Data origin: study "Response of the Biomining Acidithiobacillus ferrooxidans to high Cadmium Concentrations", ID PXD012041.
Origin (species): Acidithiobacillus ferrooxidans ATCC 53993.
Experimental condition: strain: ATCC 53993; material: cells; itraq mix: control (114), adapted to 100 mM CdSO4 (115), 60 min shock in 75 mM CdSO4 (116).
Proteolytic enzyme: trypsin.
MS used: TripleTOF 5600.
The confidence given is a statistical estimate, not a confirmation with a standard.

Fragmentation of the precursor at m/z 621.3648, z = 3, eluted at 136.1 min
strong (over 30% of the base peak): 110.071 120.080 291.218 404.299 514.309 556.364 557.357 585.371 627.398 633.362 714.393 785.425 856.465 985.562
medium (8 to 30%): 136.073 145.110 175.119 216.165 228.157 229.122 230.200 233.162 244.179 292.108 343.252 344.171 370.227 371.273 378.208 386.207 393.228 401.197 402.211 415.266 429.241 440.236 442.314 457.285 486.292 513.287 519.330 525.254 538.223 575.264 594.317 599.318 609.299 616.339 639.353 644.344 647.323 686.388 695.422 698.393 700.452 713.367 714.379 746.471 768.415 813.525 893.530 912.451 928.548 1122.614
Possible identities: {"[+144.1021]-VVNGAEAALFLNDLK[+144.1021]": 0.99}
PTMs: an iTRAQ 4-plex tag on the N-terminus and an iTRAQ 4-plex tag on K15; Monoisotopic mass: 1861.0553 Da; Mass error: +9.3 ppm; Backbone bonds with an ion: 13 of 14; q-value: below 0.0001; Observed mass: 1861.073 Da; Order not fixed by the main ion series: F10-L11
Explained peaks: 120.080 F immonium | 145.110 tag ion | 244.179 b1 | 291.218 y1 | 343.252 b2 | 404.299 y2 | 457.285 b3 | 514.309 b4 | 519.330 y3 | 616.339 y4-NH3 | 633.362 y4 | 639.353 y10++ | 714.393 b6 | 768.415 b7-NH3 | 785.425 b7 | 856.465 b8 | 893.530 y6